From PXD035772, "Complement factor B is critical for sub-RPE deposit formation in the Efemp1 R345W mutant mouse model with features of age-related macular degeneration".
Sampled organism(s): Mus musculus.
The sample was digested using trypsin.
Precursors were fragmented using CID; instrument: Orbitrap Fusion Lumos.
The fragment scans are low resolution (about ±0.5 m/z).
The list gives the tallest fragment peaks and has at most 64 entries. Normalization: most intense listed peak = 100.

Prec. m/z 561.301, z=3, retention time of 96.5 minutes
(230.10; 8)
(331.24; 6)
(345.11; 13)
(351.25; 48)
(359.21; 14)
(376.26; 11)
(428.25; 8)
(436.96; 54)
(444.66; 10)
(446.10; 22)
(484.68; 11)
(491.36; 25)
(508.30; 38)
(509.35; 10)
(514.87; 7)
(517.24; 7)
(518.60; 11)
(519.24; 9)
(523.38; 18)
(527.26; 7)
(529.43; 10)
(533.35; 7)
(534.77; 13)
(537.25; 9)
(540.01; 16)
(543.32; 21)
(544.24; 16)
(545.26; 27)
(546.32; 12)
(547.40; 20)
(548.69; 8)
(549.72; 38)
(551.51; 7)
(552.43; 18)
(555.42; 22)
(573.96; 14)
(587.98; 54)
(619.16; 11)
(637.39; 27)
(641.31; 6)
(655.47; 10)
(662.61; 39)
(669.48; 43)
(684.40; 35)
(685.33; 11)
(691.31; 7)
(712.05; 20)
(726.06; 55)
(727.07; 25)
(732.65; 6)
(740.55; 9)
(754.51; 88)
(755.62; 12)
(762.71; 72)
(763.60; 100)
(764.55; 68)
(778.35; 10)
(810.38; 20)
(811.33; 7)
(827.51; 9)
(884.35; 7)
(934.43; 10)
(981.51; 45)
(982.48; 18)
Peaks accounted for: a1 (331.24), y3 (345.11), b4^2 (351.25), b1 (359.21), b2 (446.10), y8^2 or y4-17 (491.36), y4 (508.30), y4 iso1 (509.35), a3 (517.24), b7^2 (523.38), b3-18 (527.26), b3 (545.26), b3 iso1 (546.32), precursor-18^3 (555.42), b8^2 (587.98), y10^2 (619.16), y5 (637.39), y11^2 (662.61), b9^2 (669.48), b4-17 (684.40), b4-17 iso1 (685.33), b10^2 (726.06), b11^2 (754.51), y6 (827.51), y7 (884.35), y8 (981.51), y8 iso1 (982.48)
Best match: [TMT6plex]-ESVRPGW[Trp->Kynurenin]EYLGR
Match confidence: fairly confident, 90%
Modified residues: a TMT 6/10/11-plex tag on the N-terminus and oxidation to kynurenine on W7
Monoisotopic mass: 1680.8787 Da
Protein match: Protein-cysteine N-palmitoyltransferase HHAT-like protein (Hhatl, Q9D1G3)
Protein positions: 45-56
Protein's organism: Mus musculus
Observed mass: 1680.881 Da
Stretches of unproven order: none